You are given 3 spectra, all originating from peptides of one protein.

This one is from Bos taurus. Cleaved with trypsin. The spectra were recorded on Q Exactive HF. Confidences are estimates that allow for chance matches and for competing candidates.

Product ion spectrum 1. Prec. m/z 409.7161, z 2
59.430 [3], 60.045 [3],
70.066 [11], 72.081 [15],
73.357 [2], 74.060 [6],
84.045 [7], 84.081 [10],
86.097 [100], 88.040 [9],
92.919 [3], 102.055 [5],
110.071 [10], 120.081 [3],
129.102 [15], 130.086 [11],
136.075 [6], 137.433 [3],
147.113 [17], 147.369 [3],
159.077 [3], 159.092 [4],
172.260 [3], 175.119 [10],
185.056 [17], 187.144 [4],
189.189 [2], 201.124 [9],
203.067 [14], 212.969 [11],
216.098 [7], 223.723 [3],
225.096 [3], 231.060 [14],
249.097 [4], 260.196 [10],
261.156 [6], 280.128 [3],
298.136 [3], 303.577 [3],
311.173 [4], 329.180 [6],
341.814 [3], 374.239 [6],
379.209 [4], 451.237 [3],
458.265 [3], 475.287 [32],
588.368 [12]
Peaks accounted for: imm(T) = 74.060 | imm(K-NH3) = 84.081 | imm(L/I) = 86.097 | a1 = 88.040 | y1-H2O = 129.102 | y1-NH3 = 130.086 | y1 = 147.113 | a2 = 203.067 | internal TN = 216.098 | b2 = 231.060 | y2 = 260.196 | internal ITN-H2O = 311.173 | internal ITN = 329.180 | y3 = 374.239 | y4-NH3 = 458.265 | y4 = 475.287 | y5 = 588.368
Candidate: DDITNLK
P(correct): 0.99
Lower-ranked matches: none close

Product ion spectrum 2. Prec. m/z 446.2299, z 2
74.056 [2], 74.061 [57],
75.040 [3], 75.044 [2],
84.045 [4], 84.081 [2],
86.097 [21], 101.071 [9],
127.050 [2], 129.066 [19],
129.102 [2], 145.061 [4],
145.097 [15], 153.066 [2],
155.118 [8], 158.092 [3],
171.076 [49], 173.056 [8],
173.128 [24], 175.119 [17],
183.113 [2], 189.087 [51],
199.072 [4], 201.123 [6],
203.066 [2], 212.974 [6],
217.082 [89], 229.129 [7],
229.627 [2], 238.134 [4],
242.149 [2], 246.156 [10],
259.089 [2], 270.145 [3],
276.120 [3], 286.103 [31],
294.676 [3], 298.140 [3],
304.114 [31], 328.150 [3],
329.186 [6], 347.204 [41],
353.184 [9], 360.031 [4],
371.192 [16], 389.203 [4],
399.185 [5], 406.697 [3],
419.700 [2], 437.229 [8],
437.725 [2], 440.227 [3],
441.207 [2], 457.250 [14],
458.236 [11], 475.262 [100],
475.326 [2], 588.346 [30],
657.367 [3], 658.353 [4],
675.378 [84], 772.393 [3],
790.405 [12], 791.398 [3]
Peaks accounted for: a1 = 74.061 | imm(Q-NH3) = 84.045 | imm(L/I) = 86.097 | imm(Q) = 101.071 | y1-NH3 = 158.092 | internal SI-CO = 173.128 | y1 = 175.119 | internal SI-H2O = 183.113 | a2 = 189.087 | b2-H2O = 199.072 | internal SI = 201.123 | internal DS = 203.066 | b2 = 217.082 | y2-NH3 = 229.129 | y4^2 = 238.134 | internal IQ = 242.149 | y2 = 246.156 | a3 = 276.120 | b3-H2O = 286.103 | y5^2 = 294.676 | b3 = 304.114 | y6-H2O^2 = 329.186 | y3 = 347.204 | b4-H2O = 399.185 | p-H2O^2 = 437.229 | y4-H2O = 457.250 | y4-NH3 = 458.236 | y4 = 475.262 | y5 = 588.346 | y6-H2O = 657.367 | y6-NH3 = 658.353 | y6 = 675.378 | y7-H2O = 772.393 | y7 = 790.405
Candidate: TDSIQTAR
P(correct): 0.99
Lower-ranked matches: none close

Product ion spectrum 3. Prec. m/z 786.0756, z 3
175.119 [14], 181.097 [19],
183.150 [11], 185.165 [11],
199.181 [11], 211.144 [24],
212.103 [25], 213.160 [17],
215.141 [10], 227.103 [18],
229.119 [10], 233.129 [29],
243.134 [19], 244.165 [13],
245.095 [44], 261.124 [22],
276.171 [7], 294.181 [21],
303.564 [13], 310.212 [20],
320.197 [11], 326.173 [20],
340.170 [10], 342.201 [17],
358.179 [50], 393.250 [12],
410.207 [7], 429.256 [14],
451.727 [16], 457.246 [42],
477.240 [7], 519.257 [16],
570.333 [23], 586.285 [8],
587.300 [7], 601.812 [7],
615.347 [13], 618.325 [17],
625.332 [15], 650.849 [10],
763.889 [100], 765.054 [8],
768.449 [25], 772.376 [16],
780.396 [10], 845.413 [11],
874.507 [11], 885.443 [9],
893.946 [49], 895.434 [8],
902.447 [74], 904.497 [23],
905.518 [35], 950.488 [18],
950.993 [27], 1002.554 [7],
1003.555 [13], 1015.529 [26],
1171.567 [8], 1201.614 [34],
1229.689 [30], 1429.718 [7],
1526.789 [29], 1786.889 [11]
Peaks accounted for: y1 = 175.119 | b2-CH4SO = 181.097 | internal PL-CO = 183.150 | internal LV-CO = 185.165 | internal PL = 211.144 | internal LV = 213.160 | internal PE = 227.103 | internal EV = 229.119 | internal PY-CO = 233.129 | b2 = 245.095 | internal PY = 261.124 | b3-CH4SO = 294.181 | internal PLV = 310.212 | internal PEV = 326.173 | b3-H2O = 340.170 | b3 = 358.179 | b4-CH4SO = 393.250 | a4 = 429.256 | y7^2 = 451.727 | b4 = 457.246 | y4 = 519.257 | b5 = 570.333 | internal PYPEV = 586.285 | y5 = 618.325 | internal PEVWI = 625.332 | y10^2 = 650.849 | y12^2 = 763.889 | p-NH3^3 = 780.396 | y13^2 = 845.413 | y14-NH3^2 = 885.443 | y14^2 = 893.946 | y7 = 902.447 | y15^2 = 950.488 | y15^2 isotope = 950.993 | y8 = 1015.529 | y9 = 1201.614 | y11 = 1429.718 | y12 = 1526.789 | y14 = 1786.889
Candidate: M[Oxidation]PLVIPYPEVWIHFVTNER
P(correct): 0.99
Lower-ranked matches: none close

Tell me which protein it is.
Cubilin (CUBN, F1MKV7).